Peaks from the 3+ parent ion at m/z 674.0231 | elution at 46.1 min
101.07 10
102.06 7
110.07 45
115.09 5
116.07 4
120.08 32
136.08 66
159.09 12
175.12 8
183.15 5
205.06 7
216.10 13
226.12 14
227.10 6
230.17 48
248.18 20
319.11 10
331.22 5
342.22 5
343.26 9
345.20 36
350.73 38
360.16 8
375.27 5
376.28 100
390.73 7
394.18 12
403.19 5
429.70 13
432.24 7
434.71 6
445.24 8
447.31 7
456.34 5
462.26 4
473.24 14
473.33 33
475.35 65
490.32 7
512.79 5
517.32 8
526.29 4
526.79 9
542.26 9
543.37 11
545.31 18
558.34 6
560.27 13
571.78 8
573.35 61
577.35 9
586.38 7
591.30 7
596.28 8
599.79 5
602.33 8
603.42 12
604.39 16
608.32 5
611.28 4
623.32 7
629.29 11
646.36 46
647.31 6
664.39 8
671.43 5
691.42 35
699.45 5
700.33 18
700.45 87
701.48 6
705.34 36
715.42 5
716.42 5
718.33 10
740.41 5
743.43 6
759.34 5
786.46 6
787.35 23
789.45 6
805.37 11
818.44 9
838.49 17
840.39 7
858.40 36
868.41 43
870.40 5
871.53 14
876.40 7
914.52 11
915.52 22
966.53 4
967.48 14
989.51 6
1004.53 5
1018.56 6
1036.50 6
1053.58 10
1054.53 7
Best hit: (+229.16)-TMENYVSQFSEVK(+229.16) 0.99
Elemental formula: C84[13C]8H144N18[15N]2O28S
Matched intensity: 35%
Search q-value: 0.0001
Neutral mass: 2019.047 Da
Ions assigned: Q immonium at 101.07, E immonium at 102.06, F immonium at 120.08, Y immonium at 136.08, whole tag at 230.17, b1 at 331.22, y1 at 376.28, b2 at 462.26, y2 at 475.35, y3-H2O at 586.38, b3 at 591.30, y3 at 604.39, y4 at 691.42, b4 at 705.34, y5 at 838.49, b5 at 868.41, b6 at 967.48, b7-H2O at 1036.50, y7 at 1053.58

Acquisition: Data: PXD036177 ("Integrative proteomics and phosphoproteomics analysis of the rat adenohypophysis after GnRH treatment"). The sample comes from Rattus norvegicus. Recorded for this sample: material: adenohypophysis; multiplexed conditions: negative control and GnRH (gonadorelin) treated. Proteolysis was carried out with trypsin. Acquisition: HCD on Q Exactive HF.